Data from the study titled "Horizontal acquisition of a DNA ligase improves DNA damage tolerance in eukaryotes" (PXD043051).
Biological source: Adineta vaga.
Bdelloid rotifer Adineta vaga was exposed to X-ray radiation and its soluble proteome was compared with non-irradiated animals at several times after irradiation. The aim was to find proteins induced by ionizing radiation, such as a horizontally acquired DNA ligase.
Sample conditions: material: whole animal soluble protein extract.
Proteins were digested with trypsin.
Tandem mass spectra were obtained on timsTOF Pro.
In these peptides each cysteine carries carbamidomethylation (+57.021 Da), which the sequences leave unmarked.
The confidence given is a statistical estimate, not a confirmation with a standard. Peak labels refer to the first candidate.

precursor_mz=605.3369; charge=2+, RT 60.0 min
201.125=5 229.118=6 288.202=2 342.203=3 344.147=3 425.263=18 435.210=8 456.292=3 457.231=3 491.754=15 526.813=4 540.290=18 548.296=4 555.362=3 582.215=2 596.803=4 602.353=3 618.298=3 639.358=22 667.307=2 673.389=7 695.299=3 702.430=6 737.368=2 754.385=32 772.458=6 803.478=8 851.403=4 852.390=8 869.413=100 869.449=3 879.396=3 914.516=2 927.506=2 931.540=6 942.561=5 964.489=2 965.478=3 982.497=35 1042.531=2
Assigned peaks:
803.48 y_7
931.54 y_8
702.43 y_6
555.36 y_5
456.29 y_4
914.52 y_8-NH3
Putative peptide: FMQTFVLAPR, very likely
Elemental formula: C57H88N14O13S | Calculated monoisotopic mass: 1208.6376 Da
Likely also present: DLIDDVDHLR (2+), giving b_2 229.12, y_2 288.20, b_3 342.20, y_3 425.26, b_4 457.23, y_4 540.29, y_5 639.36, y_6 754.39, y_7 869.41, y_8 982.50